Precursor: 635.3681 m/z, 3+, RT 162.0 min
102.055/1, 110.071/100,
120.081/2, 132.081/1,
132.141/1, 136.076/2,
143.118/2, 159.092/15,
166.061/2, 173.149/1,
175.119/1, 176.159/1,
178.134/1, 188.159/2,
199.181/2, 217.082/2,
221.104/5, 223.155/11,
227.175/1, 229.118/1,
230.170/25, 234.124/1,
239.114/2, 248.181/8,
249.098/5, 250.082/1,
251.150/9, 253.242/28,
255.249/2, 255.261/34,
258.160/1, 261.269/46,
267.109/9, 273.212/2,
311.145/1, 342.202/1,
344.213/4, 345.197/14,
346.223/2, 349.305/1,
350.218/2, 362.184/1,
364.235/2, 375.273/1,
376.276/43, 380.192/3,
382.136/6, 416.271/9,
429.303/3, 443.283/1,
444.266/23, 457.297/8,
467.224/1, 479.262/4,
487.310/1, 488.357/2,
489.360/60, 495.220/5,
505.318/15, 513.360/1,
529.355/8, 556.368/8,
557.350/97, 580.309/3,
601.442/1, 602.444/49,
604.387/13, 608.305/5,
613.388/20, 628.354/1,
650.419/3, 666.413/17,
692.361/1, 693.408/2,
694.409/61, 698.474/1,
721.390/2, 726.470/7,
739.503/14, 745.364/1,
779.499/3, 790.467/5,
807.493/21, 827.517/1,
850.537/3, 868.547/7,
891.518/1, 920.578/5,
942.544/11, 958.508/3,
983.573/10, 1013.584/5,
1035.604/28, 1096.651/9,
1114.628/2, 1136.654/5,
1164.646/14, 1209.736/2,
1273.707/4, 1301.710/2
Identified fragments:
376.276  y1
505.318  y2
604.387  y3
790.467  y4
891.518  y5
344.213  b1
457.297  b2
556.368  b3
613.388  b4
726.470  b5
827.517  b6
942.544  b7
1013.584  b8
1114.628  b9
487.310  y2-H2O
1273.707  y9-H2O
429.303  a2
698.474  a5
102.055  immonium E
159.092  immonium W
230.170  cleaved tag
Best match: [TMT6plex]-NIVGLTDATWVEK[TMT6plex] - 99%
Modifications: a TMT 6/10/11-plex tag on the N-terminus and a TMT 6/10/11-plex tag on K13 | Monoisotopic mass: 1903.0821 Da | Mass error: +0.2 ppm | Matched intensity: 19% | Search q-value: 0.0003
Looks chimeric with: [TMT6plex]-DVLHLLDEHLLK[TMT6plex], 3+, precursor 635.05. Ions: b2 444.266, y2 489.360, b3 557.350, y3 602.444, b4 694.409, y4 739.503, b5 807.493, y5 868.547, b6 920.578, y6 983.573, b7 1035.604, y7 1096.651, b8 1164.646, y8 1209.736, b9 1301.710

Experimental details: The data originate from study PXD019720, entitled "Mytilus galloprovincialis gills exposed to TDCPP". Sample origin: Mytilus galloprovincialis. Protease used: trypsin. Measurements were performed with LTQ Orbitrap Elite as the instrument.